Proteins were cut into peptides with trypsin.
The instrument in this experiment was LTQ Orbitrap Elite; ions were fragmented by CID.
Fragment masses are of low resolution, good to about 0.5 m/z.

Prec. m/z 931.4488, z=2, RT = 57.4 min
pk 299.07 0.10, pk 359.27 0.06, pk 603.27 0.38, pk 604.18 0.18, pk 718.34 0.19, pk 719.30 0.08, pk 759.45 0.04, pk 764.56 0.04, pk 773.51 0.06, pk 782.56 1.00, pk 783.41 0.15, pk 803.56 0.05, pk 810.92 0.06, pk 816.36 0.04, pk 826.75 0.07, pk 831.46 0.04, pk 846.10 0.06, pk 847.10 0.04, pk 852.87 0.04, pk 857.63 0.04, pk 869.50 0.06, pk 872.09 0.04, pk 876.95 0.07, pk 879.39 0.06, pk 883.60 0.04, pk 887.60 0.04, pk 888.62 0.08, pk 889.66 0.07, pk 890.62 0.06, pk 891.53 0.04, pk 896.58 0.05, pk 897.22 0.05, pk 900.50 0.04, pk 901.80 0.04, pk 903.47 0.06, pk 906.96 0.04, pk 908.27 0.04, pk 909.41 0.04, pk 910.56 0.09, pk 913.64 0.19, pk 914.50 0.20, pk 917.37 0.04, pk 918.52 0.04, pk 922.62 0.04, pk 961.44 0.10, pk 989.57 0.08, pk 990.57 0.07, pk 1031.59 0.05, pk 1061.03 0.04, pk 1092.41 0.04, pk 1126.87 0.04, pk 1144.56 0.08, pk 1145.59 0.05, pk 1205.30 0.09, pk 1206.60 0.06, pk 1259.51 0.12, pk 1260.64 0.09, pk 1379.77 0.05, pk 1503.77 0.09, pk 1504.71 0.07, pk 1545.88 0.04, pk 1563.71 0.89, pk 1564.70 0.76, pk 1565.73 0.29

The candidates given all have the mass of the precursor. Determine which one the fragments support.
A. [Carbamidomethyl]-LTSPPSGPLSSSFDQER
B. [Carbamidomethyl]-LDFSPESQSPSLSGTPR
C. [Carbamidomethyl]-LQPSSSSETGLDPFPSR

Choose C, [Carbamidomethyl]-LQPSSSSETGLDPFPSR.

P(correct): 0.85
Fragment matches: y3 = 359.27; y5 = 603.27; y6 = 718.34; y7 = 831.46; y8 = 888.62; y9 = 989.57; y11 = 1205.30; y13 = 1379.77; y15 = 1563.71; y15++ = 782.56; b2 = 299.07; b10 = 1031.59; b11 = 1144.56; b12 = 1259.51; b14 = 1503.77; p-H2O++ = 922.62; y5 13C = 604.18; y6 13C = 719.30; b11 13C = 1145.59; b12 13C = 1260.64; b14 13C = 1504.71; y15 13C = 1564.70